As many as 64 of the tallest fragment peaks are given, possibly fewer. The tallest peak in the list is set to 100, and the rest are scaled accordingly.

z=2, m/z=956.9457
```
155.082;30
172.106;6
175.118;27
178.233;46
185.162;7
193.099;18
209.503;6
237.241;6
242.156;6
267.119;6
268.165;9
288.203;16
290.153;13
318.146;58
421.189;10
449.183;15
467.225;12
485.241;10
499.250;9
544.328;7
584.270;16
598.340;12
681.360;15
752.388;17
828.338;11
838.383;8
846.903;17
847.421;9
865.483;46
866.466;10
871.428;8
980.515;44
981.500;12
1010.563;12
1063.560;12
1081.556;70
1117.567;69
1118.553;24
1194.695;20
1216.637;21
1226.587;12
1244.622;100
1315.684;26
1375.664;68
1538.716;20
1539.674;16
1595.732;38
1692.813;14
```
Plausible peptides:
#1 GYPGYMYTDLATLYER - 0.99
Modifications: none; Chemical formula: C88H125N19O27S; Theoretical neutral mass: 1911.8713 Da; Precursor mass error: +2.9 ppm; Matched intensity: 60%; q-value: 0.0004; Protein match: Uncharacterized protein (I4F81_007265, A0ACC3C347); Precursor neutral mass: 1911.877 Da; Stretches of unproven order: G1-Y2, T12-L13, Y14-E15
Ion assignments:
ion	m/z
y(10)	1244.622
y(9)	1081.556
y(11)	1375.664
b(3)	318.146
y(7)	865.483
y(8)	980.515
y(13)	1595.732
PG internal	155.082
y(1)	175.118
y(12)	1538.716
a(2)	193.099
y(6)	752.388
y(14)^2	846.903
y(5)	681.360
y(14)	1692.813
a(3)	290.153
y(9)-18	1063.560
y(3)	467.225
y(10)-18	1226.587
y(14)-17^2	838.383

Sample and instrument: The sample comes from Pyropia haitanensis. Freeze-dried thalli lysed in SDT buffer, acetone-precipitated, trypsin-digested, desalted; peptides fractionated and analysed by nano-LC (Easy-nLC 1200, PepMap C18) MS/MS on an Orbitrap Fusion Lumos; label-free quantification. Recorded for this sample: material: thalli; treatment: desiccation to 5% relative water content. enzyme=trypsin. The instrument in this experiment was Orbitrap Fusion Lumos; ions were fragmented by HCD.